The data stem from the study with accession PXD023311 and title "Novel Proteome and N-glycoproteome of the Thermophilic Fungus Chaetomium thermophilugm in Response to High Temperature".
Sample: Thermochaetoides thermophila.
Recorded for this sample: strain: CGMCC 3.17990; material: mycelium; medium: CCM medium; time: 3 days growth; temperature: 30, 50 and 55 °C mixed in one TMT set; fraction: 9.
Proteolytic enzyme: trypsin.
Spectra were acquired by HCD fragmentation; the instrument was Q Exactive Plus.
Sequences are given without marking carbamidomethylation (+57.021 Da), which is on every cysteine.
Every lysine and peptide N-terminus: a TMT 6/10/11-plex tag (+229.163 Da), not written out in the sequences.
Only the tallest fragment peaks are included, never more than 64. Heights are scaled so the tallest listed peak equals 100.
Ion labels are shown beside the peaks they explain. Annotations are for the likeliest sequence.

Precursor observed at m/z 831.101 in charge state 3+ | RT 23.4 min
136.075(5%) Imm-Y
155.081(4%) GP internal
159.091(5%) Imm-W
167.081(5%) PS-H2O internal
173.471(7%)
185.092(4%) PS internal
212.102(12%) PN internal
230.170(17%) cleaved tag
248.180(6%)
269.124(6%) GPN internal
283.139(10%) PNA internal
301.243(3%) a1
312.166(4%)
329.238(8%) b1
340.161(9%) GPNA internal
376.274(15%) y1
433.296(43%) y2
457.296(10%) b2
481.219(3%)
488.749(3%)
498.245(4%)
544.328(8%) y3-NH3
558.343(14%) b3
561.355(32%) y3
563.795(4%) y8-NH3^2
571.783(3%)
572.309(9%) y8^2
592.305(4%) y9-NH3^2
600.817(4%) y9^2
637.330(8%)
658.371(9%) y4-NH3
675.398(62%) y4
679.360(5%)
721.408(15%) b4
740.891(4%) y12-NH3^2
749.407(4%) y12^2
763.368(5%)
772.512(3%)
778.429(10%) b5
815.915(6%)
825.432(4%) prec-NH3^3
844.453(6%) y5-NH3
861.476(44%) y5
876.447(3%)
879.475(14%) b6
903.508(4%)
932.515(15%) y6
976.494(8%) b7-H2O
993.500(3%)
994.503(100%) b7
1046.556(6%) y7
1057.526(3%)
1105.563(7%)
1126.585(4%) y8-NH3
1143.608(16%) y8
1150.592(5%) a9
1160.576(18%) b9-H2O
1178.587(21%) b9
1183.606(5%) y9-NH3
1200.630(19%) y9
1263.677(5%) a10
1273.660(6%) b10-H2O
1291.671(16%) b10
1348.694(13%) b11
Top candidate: VQTYGTDPSLGPNAWNQGK 0.99
Modified residues: only the fixed ones | Calculated monoisotopic mass: 2490.2909 Da | Explained intensity: 90% | Backbone bonds with an ion: 17 of 18 | Protein's organism: Chaetomium thermophilum